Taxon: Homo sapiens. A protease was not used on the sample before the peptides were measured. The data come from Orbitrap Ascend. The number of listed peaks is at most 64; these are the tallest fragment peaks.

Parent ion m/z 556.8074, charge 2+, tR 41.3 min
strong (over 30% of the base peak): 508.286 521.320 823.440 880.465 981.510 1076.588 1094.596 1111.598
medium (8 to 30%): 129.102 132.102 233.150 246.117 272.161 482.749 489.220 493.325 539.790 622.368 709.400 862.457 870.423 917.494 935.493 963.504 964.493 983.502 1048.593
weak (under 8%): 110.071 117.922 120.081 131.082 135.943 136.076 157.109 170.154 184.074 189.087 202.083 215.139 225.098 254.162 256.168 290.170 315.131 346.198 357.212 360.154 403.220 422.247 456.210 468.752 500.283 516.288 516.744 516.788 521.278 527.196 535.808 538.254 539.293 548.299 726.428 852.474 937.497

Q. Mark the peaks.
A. b9 = 880.465, b10 = 981.510, b8 = 823.440, b5 = 521.320, b6 = 622.368, b10-NH3(2+) = 482.749, b7 = 709.400, y2 = 233.150, b10-NH3 = 964.493, y3-H2O = 272.161, a5 = 493.325, y1 = 132.102, b9-H2O = 862.457, b10-H2O = 963.504, b8-H2O(2+) = 403.220, a9 = 852.474, y3 = 290.170, prec-NH3(2+) = 548.299, y2-H2O = 215.139, b4 = 422.247, b7-H2O(2+) = 346.198, internal-TSNG = 360.154, internal-SN-H2O = 184.074, b2 = 254.162, internal-SN = 202.083, internal-TS = 189.087

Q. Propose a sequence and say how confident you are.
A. RPPAVTSNGTL, probability 99%